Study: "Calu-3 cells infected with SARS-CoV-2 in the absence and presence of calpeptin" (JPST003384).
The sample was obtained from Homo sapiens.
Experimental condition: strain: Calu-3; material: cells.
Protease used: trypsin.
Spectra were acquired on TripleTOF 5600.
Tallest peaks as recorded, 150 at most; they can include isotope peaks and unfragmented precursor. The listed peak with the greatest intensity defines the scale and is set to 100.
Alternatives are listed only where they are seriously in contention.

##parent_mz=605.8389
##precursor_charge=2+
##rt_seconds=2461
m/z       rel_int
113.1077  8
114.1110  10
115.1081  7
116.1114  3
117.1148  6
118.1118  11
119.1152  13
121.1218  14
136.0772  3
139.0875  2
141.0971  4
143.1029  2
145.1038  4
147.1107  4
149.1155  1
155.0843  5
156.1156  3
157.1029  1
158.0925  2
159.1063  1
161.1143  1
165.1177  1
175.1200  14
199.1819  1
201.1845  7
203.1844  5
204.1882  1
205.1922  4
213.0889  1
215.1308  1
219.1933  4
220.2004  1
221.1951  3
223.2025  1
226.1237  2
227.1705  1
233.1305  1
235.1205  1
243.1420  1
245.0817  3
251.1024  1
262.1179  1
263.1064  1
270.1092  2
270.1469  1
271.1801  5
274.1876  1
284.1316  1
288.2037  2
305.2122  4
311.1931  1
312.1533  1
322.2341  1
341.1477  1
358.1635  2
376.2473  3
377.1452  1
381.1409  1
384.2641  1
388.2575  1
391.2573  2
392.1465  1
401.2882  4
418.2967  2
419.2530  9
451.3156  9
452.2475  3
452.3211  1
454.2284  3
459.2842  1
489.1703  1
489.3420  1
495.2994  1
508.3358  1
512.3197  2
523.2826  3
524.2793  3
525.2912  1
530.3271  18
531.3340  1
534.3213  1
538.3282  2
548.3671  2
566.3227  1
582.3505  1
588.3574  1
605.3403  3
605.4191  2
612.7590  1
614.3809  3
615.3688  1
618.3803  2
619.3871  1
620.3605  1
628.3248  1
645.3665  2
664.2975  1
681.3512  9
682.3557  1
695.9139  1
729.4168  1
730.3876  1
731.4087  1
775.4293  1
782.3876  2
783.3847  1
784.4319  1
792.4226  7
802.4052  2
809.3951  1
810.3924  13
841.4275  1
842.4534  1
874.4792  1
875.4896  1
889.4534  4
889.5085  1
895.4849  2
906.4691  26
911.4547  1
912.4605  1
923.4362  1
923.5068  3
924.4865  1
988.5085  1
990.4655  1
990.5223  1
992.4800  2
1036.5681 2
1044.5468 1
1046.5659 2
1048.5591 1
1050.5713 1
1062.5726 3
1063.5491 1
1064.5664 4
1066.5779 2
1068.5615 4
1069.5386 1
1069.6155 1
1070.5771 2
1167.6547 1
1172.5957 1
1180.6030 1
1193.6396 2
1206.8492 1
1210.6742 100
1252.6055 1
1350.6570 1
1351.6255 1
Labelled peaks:
- tag reporter, 113.1077
- tag reporter, 114.1110
- tag reporter, 115.1081
- tag reporter, 116.1114
- tag reporter, 117.1148
- tag reporter, 118.1118
- tag reporter, 119.1152
- tag reporter, 121.1218
- y1-NH3, 158.0925
- y1, 175.1200
- y2-NH3, 271.1801
- y2, 288.2037
- tag ion, 305.2122
- DEI internal, 358.1635
- y3-NH3, 384.2641
- a1, 391.2573
- FDE internal, 392.1465
- y3, 401.2882
- b1, 419.2530
- y4-H2O, 512.3197
- y4, 530.3271
- y4+i, 531.3340
- a2, 538.3282
- b2, 566.3227
- y5-NH3, 628.3248
- y5, 645.3665
- b3, 681.3512
- b3+i, 682.3557
- y6, 792.4226
- b4, 810.3924
- b5-NH3, 906.4691
- b6, 1036.5681
- parent, 1210.6742
Suggested sequence: [+304.2054]-NFDEILR - almost certain
Formula: C47[13C]7H87N14[15N]O16 | Calculated mass: 1209.6660 Da | Precursor error: -2.3 ppm | Intensity explained: 60% | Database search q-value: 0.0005 | Protein's organism: Homo sapiens